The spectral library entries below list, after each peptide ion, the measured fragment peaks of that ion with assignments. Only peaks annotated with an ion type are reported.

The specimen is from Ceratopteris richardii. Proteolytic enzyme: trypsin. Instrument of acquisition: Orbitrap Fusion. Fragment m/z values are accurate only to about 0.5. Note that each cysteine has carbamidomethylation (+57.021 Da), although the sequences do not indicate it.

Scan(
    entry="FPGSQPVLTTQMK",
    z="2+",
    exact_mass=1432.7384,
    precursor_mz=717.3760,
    ms2=[(389.3, 11, "b4"), (499.2, 11, "b5-H2O"), (507.3, 11, "y4"), (517.3, 18, "b5"), (596.2, 12, "b6-H2O"), (643.9, 41, "y12++"), (708.0, 72, "precursor-H2O++"), (826.4, 11, "b8"), (917.4, 100, "y8"), (918.4, 30, "y8 isotope"), (1028.5, 16, "b10"), (1045.5, 10, "y9"), (1189.6, 18, "y11"), (1190.8, 10, "y11 isotope")]
)
Reliability: 0.99

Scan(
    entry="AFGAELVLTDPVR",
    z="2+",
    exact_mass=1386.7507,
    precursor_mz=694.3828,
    ms2=[(276.1, 5, "b3"), (347.3, 4, "b4"), (371.3, 66, "y3"), (372.2, 8, "y3 isotope"), (458.2, 6, "b5-H2O"), (476.3, 12, "b5"), (486.3, 77, "y4"), (487.3, 14, "y4 isotope"), (561.3, 8, "a6"), (571.3, 8, "b6-H2O"), (587.3, 100, "y5"), (588.4, 23, "y5 isotope"), (589.3, 41, "b6"), (590.3, 10, "b6 isotope"), (660.4, 23, "a7"), (670.4, 32, "b7-H2O"), (671.4, 10, "b7-H2O isotope"), (682.4, 11, "y6-H2O"), (685.6, 38, "precursor-H2O++"), (700.4, 36, "y6"), (701.4, 18, "y6 isotope"), (783.5, 5, "b8-H2O"), (799.5, 64, "y7"), (800.4, 27, "y7 isotope"), (801.4, 60, "b8"), (802.4, 23, "b8 isotope"), (884.5, 24, "b9-H2O"), (885.4, 12, "b9-H2O isotope"), (902.5, 37, "b9"), (903.5, 21, "b9 isotope"), (912.5, 35, "y8"), (913.5, 16, "y8 isotope"), (999.5, 4, "b10-H2O"), (1017.4, 25, "b10"), (1018.4, 12, "b10 isotope"), (1041.6, 22, "y9"), (1042.6, 12, "y9 isotope"), (1169.6, 14, "y11"), (1170.6, 10, "y11 isotope"), (1213.6, 5, "b12")]
)
Reliability: 0.99

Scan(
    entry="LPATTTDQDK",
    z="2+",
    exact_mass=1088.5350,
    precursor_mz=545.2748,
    ms2=[(183.0, 2, "a2"), (365.3, 2, "b4-H2O"), (466.3, 100, "b5-H2O"), (467.1, 5, "b5-H2O isotope"), (484.4, 4, "b5"), (488.8, 31, "y9++"), (536.4, 26, "precursor-H2O++"), (707.3, 5, "y6"), (808.2, 5, "y7"), (879.3, 10, "y8"), (880.3, 2, "y8 isotope"), (976.5, 4, "y9"), (977.4, 2, "y9 isotope")]
)
Reliability: 0.99